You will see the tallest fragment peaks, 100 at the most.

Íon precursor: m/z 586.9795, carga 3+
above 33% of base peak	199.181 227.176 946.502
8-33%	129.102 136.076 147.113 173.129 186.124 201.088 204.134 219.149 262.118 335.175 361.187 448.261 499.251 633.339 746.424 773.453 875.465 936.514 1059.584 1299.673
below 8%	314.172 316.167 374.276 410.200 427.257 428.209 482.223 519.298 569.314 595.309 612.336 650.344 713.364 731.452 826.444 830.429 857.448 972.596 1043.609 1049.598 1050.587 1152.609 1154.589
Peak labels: y1 +K 147.11, y3 +KV 374.28, y7 773.45, y8 +Y 936.51, y9 +L 1049.60, y10 +C 1152.61, y11 +F 1299.67, y11 2+ 650.34, y14 2+ +FNV 830.43, b3 +VFN 361.19, y1-H2O 129.10, a2 219.15, Imm-Y 136.08
Best match: VFNVFCLYGNVEKVK
Posterior probability: 99%
Modifications: none
Chemical formula: C83H127N19O21S
Monoisotopic mass: 1757.9175 Da
Matched intensity: 22%
Protein match: Heterogeneous nuclear ribonucleoprotein L (Hnrnpl, Q8R081)
Protein positions: 396-410
Taxon: Mus musculus
Neutral mass: 1757.917 Da
Residues the ladder does not order: F2-N3, G9-E12, K13-V14
Another precursor seems to contribute: LLAELNAIMGK (2+, m/z 586.84): y2 204.13, b2 227.18, y3 335.18, b4 427.26, y4 448.26, y5 519.30, y6 633.34, y7 746.42, y8 875.47, y9 946.50, y10 1059.58

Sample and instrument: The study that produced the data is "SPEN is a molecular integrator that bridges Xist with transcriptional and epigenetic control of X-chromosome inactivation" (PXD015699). The sample derives from Mus musculus. The sample: material: nuclear extract; extract: GFP-trap immunoprecipitate. enzyme=trypsin. Instrument = Q Exactive HF-X; fragmentation = HCD.